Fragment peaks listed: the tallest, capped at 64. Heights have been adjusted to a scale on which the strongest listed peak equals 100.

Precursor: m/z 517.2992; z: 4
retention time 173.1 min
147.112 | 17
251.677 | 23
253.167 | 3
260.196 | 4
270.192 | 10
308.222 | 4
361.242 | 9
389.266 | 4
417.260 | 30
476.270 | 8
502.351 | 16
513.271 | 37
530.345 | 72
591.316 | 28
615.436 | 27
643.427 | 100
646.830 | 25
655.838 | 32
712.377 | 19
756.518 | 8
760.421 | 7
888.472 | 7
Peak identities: 147.11 is y1 +K; 260.20 is y2 +L; 361.24 is y3 +T; 476.27 is y4 +D; 760.42 is y7 +NAV; 888.47 is y8 +Q; 513.27 is y9^2+ +H; 591.32 is y11^2+ +GV; 655.84 is y12^2+ +E; 712.38 is y13^2+ +L; 270.19 is b2 +IR; 417.26 is b3 +F; 530.35 is b4 +L; 643.43 is b5 +L; 756.52 is b6 +L; 646.83 is y12-H2O^2+; 253.17 is b2-NH3; 389.27 is a3; 502.35 is a4; 615.44 is a5
Shortlist:
1) IRFLLLEGVHQNAVDTLK | very high, 99%
PTMs: none
Theoretical neutral mass: 2065.1684 Da
Mass error: -0.3 ppm
Matched intensity: 95%
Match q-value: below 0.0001
From protein: D-3-phosphoglycerate dehydrogenase (serA, Q88CM5)
Residues: 11-28
Taxon: Pseudomonas putida
Precursor neutral mass: 2065.168 Da

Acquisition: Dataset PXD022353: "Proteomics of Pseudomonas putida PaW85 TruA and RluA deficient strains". Taxonomy: Pseudomonas putida KT2440. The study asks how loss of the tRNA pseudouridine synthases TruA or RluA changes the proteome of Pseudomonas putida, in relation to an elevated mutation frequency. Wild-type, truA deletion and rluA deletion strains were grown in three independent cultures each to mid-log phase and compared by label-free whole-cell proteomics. Sample details: strain: PaW85 (KT2440 isogenic); material: whole cells; genotype: wild type; medium: M9 glucose + casamino acids; time: mid-log phase. Proteolysis: trypsin. The spectra were recorded on LTQ Orbitrap XL.